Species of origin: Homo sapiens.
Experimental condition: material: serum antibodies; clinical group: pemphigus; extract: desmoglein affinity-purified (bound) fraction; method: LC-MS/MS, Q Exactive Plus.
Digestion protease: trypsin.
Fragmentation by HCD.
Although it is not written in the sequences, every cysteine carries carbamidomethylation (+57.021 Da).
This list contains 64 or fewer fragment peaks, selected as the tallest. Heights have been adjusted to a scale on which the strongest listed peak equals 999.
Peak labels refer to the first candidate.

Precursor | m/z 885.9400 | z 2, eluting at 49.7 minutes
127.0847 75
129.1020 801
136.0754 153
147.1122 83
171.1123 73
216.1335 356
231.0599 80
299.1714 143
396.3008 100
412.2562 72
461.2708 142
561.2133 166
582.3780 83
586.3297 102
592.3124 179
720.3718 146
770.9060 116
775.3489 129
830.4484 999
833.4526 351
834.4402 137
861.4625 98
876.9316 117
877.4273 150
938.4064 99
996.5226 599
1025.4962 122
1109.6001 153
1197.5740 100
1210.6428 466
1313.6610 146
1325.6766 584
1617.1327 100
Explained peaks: 147.11 y(1) +K | 461.27 y(4) +NSL | 592.31 y(5) +M | 720.37 y(6) +Q | 833.45 y(7) +L | 996.52 y(8) +Y | 1109.60 y(9) +L | 1210.64 y(10) +T | 1325.68 y(11) +N[Deamidated] | 770.91 y(13)(2+) +SK | 231.06 b(2) +DD | 561.21 b(5) +SKN[Deamidated] | 775.35 b(7) +TL | 938.41 b(8) +Y | 129.10 y(1)-18 | 876.93 prec-18(2+) | 877.43 prec-17(2+) | 216.13 internal-SK | 136.08 immonium Y
ID: DDSKN[Deamidated]TLYLQMNSLK - very likely, 90%
Molecular formula: C75H123N19O28S; Theoretical neutral mass: 1769.8506 Da; Precursor mass error: +8.4 ppm; Explained intensity: 67%; Bond coverage: 10 of 14; Protein: Immunoglobulin heavy variable 3-15 (IGHV3-15, A0A0B4J1V0); Organism: Homo sapiens; Precursor neutral mass: 1769.865 Da